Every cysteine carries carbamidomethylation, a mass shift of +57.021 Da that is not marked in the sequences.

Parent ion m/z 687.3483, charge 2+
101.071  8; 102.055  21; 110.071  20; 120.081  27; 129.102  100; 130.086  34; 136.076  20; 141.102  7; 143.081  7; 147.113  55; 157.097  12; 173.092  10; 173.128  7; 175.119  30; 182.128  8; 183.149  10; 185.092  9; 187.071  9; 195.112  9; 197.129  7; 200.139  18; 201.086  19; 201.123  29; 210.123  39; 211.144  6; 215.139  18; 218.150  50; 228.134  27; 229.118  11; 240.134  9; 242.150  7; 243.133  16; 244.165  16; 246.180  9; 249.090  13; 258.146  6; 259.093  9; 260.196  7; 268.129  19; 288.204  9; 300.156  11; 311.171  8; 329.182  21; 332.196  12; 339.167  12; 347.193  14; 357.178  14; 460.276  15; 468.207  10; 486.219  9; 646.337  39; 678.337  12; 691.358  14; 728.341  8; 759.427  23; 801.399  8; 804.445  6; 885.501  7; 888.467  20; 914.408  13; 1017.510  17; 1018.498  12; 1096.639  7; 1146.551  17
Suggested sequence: [+27.9949]-KAEEELGELEAK
ID confidence: 90%
Modifications: formylation on the N-terminus | Formula: C58H96N14O24 | Monoisotopic mass: 1372.6722 Da | Matched intensity: 67% | Bonds covered: 10 of 11 | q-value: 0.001 | Protein match: Structural maintenance of chromosomes protein 3 (SMC3, Q9UQE7)
Peak identities: 147.113: y1; 218.150: y2; 347.193: y3; 460.276: y4; 646.337: y6; 759.427: y7; 888.467: y8; 1017.510: y9; 1146.551: y10; 157.097: b1; 228.134: b2; 357.178: b3; 486.219: b4; 728.341: b6; 914.408: b8; 130.086: y1-NH3; 201.123: y2-NH3; 210.123: b2-H2O; 339.167: b3-H2O; 468.207: b4-H2O; 129.102: a1; 200.139: a2; 329.182: a3; 678.337: precursor-H2O^2+; 173.092: int. AE-CO; 187.071: int. GE; 201.086: int. AE; 215.139: int. EL-CO; 243.133: int. EL; 259.093: int. EE; 300.156: int. ELG; 102.055: E immonium

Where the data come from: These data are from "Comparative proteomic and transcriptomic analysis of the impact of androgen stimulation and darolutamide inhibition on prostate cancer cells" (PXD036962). Sample origin: Homo sapiens. Conditions of this sample: strain: VCaP; material: prostate cancer cell line. Digested with trypsin. Note that the data were acquired on Q Exactive Plus with HCD fragmentation.